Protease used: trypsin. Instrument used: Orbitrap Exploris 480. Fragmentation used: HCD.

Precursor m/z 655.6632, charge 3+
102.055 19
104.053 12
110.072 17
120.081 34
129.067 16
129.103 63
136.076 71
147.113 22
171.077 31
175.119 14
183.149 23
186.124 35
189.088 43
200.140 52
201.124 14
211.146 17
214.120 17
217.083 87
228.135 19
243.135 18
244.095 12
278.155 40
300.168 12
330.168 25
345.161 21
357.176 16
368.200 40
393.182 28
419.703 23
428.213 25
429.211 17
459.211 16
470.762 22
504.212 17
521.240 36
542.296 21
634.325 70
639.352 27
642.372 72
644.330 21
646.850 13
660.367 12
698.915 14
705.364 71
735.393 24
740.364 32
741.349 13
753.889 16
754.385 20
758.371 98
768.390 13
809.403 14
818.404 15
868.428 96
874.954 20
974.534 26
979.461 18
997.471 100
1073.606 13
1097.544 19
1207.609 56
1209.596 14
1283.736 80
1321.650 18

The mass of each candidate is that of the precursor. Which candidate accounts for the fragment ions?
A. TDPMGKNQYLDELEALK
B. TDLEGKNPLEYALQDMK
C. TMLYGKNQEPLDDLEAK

Answer: B

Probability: 0.99
Peak assignments: y1 at 147.113, y2 at 278.155, y3 at 393.182, y4 at 521.240, y5 at 634.325, y6 at 705.364, y7 at 868.428, y8 at 997.471, y10 at 1207.609, y11 at 1321.650, y13^2 at 753.889, y14^2 at 818.404, y15^2 at 874.954, b2 at 217.083, b3 at 330.168, b4 at 459.211, b6 at 644.330, b7 at 758.371, b8^2 at 428.213, b10 at 1097.544, y1-18 at 129.103, y4-17 at 504.212, y8-18 at 979.461, y14-18^2 at 809.403, b7-18 at 740.364, b7-17 at 741.349, b8-17^2 at 419.703, a2 at 189.088, PL-28 internal at 183.149, GK internal at 186.124, PL internal at 211.146, LE internal at 243.135, QD internal at 244.095, GKN internal at 300.168, LQD internal at 357.176, EGKN internal at 429.211, imm E at 102.055, imm M at 104.053, imm Y at 136.076, y13^2 M+1 at 754.385